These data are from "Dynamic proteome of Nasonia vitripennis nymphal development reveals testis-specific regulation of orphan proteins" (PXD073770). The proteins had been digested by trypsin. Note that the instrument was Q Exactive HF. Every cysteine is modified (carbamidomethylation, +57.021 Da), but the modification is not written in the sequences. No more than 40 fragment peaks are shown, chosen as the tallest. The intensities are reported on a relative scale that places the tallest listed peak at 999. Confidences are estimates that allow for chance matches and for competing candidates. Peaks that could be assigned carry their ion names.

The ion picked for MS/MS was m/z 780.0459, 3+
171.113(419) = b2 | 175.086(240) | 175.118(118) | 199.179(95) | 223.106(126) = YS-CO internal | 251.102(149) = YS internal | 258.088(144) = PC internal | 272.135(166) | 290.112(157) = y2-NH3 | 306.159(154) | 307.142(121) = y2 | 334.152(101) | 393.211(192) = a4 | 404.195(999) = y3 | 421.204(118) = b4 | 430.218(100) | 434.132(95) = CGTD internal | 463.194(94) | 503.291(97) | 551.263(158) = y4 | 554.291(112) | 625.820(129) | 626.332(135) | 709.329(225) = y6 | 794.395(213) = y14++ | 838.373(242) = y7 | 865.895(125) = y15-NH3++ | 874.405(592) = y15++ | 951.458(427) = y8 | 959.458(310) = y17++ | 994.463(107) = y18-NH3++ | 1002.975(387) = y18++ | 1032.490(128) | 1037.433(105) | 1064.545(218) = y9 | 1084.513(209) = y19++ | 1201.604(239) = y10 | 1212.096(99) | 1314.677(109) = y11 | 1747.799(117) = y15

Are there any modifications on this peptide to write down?
No reportable modification.

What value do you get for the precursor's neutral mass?
The neutral mass is 2337.116 Da, from (m/z − 1.00728) × 3.

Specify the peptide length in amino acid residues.
21 amino acid residues.

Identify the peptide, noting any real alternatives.
VAYSGICGTDLHILEGTFPCK
Estimated confidence: confident